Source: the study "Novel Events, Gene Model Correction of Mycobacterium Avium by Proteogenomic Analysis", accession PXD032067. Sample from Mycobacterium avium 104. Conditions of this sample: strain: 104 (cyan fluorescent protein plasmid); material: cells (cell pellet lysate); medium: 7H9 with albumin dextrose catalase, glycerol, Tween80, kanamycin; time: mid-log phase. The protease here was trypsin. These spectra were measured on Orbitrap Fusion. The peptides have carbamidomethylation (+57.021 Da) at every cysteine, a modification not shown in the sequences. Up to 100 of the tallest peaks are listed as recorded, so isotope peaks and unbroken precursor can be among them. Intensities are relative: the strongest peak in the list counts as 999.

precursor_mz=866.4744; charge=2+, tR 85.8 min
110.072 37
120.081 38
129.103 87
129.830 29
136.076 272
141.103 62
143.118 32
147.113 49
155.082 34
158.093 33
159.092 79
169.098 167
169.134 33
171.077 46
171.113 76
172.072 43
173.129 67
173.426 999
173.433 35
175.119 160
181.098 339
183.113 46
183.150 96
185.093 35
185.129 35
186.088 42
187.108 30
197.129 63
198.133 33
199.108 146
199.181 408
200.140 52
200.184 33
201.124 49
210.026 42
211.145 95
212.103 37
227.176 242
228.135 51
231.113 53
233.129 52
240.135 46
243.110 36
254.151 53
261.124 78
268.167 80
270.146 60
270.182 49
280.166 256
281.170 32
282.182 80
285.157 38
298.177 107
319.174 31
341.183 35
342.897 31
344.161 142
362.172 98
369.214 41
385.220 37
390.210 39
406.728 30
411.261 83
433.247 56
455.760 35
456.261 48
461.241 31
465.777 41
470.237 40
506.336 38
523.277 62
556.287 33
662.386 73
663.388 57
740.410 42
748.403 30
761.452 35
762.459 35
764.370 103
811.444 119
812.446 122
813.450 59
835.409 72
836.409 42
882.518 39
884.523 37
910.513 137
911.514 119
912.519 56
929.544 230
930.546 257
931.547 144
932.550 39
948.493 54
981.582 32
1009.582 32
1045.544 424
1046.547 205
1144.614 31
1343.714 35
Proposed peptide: LIYPTVPLASWTAGSR [very strong]
Modified residues: none; Chemical formula: C81H126N20O22; Monoisotopic mass: 1730.9356 Da; Error: -0.8 ppm; Bond coverage: 9 of 15; Neutral mass: 1730.934 Da; Specificity: one end was not made by the enzyme; Order not shown by the fragments: Y3-T5, S10-T12, G14-S15
Assignments:
mz,ion
175.119,y1
319.174,y3
390.210,y4
764.370,y7
835.409,y8
948.493,y9
1045.544,y10
523.277,y10^2+
1144.614,y11
227.176,b2
158.093,y1-17
199.181,a2
280.166,int PTV-18
282.182,int PLA
298.177,int PTV
344.161,int YPT-18
362.172,int YPT
369.214,int PLAS
411.261,int TVPL
461.241,int YPTV
136.076,Imm-Y
159.092,Imm-W
200.184,a2 iso1
281.170,int PTV-18 iso1
836.409,y8 iso1
1046.547,y10 iso1